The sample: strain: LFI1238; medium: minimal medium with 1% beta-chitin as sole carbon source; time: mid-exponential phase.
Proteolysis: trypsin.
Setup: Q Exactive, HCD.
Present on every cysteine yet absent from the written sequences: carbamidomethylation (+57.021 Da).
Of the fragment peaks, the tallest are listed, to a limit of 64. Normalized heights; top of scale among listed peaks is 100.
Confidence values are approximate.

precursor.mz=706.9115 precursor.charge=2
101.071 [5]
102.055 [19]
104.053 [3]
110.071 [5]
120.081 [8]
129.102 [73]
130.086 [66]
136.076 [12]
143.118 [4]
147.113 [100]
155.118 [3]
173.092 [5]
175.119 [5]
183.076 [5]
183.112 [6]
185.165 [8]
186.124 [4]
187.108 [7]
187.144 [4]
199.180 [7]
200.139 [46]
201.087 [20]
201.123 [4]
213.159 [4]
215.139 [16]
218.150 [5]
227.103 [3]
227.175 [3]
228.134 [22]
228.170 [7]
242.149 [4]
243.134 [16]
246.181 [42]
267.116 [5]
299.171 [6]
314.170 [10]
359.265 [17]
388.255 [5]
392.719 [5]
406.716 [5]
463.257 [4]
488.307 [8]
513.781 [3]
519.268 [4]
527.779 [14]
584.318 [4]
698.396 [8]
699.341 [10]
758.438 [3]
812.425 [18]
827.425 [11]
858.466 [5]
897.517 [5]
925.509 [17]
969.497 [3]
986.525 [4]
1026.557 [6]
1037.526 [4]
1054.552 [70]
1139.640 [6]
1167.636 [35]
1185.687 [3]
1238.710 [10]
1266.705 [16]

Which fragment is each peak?
147.11 y1; 246.18 y2; 359.27 y3; 488.31 y4; 1185.69 y10; 228.13 b2; 299.17 b3; 584.32 b5; 699.34 b6; 812.43 b7; 406.72 b7^2; 925.51 b8; 463.26 b8^2; 1054.55 b9; 527.78 b9^2; 1167.64 b10; 1266.71 b11; 129.10 y1-18; 130.09 y1-17; 228.17 y2-18; 1037.53 b9-17; 519.27 b9-17^2; 200.14 a2; 897.52 a8; 1026.56 a9; 1139.64 a10; 1238.71 a11; 698.40 precursor-17^2; 185.17 int. LV-28; 199.18 int. LI-28; 213.16 int. LV; 215.14 int. IE-28; 227.18 int. LI; 243.13 int. IE; 102.06 immonium E

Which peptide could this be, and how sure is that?
NLAERDLIELVK
P(correct): 99%
Alternative assignments: none found
Probably mixed in: EALIQNIQDGIAK [z=2] - 201.09 b2; 218.15 y2; 314.17 b3; 388.26 y4; 858.47 y8; 986.53 y9